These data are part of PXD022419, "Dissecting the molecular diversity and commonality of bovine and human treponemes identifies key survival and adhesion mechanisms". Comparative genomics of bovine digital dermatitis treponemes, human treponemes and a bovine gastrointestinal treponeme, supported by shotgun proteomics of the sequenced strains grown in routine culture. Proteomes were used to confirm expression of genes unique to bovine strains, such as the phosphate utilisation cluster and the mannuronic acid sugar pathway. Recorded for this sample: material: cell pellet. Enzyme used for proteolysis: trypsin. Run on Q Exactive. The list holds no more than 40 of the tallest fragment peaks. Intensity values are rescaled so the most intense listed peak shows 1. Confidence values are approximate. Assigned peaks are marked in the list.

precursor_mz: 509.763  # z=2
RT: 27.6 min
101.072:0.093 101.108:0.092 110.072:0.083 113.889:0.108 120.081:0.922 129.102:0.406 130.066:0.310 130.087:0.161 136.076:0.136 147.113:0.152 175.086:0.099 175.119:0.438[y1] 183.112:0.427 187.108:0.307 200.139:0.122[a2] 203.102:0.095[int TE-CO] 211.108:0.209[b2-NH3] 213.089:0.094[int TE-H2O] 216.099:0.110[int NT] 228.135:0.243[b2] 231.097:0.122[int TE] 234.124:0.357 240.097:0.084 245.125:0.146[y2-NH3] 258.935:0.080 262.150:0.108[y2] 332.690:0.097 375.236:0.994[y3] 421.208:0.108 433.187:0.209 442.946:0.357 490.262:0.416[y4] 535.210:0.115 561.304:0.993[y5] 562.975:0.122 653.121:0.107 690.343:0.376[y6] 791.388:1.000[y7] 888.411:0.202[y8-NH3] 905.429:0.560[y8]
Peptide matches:
  INTEADLSR | almost certain
Calculated mass: 1017.5091 Da
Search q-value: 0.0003
Source protein: VWFA domain-containing protein (HMPREF9195_01818, A0AA87NQQ6)
Observed mass: 1017.511 Da